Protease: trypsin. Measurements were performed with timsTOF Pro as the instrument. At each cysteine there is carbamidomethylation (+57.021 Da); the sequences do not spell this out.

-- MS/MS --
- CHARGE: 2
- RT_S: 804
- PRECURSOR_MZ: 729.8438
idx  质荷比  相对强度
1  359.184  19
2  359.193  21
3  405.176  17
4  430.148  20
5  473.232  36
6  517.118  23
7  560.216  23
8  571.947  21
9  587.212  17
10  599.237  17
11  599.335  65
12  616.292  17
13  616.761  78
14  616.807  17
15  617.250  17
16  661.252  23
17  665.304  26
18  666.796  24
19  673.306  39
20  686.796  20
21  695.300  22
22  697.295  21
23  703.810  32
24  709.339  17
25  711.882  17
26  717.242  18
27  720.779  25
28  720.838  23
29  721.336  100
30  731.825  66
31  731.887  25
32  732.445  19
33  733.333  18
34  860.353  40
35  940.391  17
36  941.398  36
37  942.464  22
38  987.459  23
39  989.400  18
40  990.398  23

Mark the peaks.
y(3) +PDK = 359.193, y(4) +N = 473.232, y(7) +EEE = 860.353, y(8) +E = 989.400, y(10) 2+ +DK = 616.761, y(11) 2+ +L = 673.306, b(5) = 599.335, prec-H2O 2+ = 720.838, prec-NH3 2+ = 721.336

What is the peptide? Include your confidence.
LLDKEEEENPDK (confidence 0.99)